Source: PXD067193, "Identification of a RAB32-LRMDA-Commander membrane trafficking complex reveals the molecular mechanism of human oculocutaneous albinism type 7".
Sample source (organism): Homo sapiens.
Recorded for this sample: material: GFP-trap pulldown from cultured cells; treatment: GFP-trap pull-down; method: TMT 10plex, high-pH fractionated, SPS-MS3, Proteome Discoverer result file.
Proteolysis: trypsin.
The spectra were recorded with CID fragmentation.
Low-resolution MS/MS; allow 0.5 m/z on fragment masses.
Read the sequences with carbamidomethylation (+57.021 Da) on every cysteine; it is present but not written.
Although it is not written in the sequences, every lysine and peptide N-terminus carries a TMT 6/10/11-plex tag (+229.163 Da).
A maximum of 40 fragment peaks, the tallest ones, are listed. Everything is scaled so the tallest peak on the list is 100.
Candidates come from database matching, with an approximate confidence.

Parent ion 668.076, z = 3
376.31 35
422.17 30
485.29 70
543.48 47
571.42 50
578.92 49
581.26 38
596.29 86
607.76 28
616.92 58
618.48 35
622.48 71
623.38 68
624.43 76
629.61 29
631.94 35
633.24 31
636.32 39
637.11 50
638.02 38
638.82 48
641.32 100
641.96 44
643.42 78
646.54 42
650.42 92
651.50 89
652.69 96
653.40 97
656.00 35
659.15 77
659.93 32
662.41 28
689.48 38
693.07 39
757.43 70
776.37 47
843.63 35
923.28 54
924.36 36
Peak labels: 376.31 is y1, 618.48 is y3, 843.63 is b3, 422.17 is b3²⁺, 543.48 is b5²⁺, 578.92 is b6²⁺, 643.42 is b7²⁺, 693.07 is b8²⁺, 757.43 is b9²⁺, 662.41 is precursor-H2O³⁺
Candidate: KQQLEAEVELK, 99%
Mods: only the fixed ones
Elemental formula: C81[13C]12H159N18[15N]3O26
Theoretical neutral mass: 2001.2079 Da
Intensity explained: 21%
Cleavages seen: 7 of 10
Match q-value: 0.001
Source protein: Calmodulin-regulated spectrin-associated protein 1 (CAMSAP1, Q5T5Y3)
Protein positions: 1305-1315
Measured neutral mass: 2001.206 Da
Order not shown by the fragments: K1-Q3, L4-E5